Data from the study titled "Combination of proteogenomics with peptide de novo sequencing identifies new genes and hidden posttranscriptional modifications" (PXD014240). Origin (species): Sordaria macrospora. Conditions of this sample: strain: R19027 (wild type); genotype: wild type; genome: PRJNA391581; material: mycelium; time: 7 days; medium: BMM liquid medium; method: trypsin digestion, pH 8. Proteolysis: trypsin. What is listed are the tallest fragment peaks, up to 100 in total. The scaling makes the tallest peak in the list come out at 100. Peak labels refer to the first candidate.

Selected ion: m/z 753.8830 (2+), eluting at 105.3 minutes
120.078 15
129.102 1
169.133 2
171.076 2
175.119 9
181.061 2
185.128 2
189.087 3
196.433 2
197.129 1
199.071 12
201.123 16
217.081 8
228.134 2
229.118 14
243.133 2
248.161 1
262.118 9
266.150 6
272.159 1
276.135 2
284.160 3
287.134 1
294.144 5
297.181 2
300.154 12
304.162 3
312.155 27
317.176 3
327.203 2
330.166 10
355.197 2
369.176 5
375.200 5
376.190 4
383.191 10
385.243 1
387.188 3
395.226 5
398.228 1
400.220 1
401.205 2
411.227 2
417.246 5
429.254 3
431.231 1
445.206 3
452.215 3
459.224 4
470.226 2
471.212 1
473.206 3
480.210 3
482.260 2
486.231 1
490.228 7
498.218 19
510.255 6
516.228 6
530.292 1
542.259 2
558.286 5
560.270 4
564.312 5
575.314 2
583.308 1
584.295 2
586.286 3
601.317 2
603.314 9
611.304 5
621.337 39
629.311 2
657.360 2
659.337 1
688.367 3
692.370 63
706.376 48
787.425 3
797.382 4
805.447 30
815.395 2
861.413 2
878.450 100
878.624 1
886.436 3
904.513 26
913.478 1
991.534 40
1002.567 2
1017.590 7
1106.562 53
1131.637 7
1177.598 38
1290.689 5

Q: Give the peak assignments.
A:
  175.119 y1 +R
  304.162 y2 +E
  417.246 y3 +L
  564.312 y4 +F
  621.337 y5 +G
  692.370 y6 +A
  878.450 y7 +W
  991.534 y8 +L
  1106.562 y9 +D
  1177.598 y10 +A
  1290.689 y11 +L
  217.081 b2 +ES
  330.166 b3 +L
  401.205 b4 +A
  516.228 b5 +D
  629.311 b6 +L
  815.395 b7 +W
  886.436 b8 +A
  287.134 y2-NH3
  400.220 y3-NH3
  603.314 y5-H2O
  861.413 y7-NH3
  199.071 b2-H2O
  312.155 b3-H2O
  383.191 b4-H2O
  498.218 b5-H2O
  611.304 b6-H2O
  797.382 b7-H2O
  189.087 a2
  601.317 a6
  185.128 internal LA
  201.123 internal SL
  243.133 internal LE
  272.159 internal SLA
  276.135 internal AGF
  300.154 internal LAD
  387.188 internal SLAD
  486.231 internal ADLW

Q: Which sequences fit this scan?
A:
* ESLADLWAGFLER 99%
Further peaks fit a co-eluting peptide: DLFNLVVPVDFTK (2+), giving b2 229.118, y2 248.161, b3 376.190, y3 395.226, b4 490.228, y4 510.255, y6 706.376, y7 805.447, y8 904.513, y9 1017.590, y10 1131.637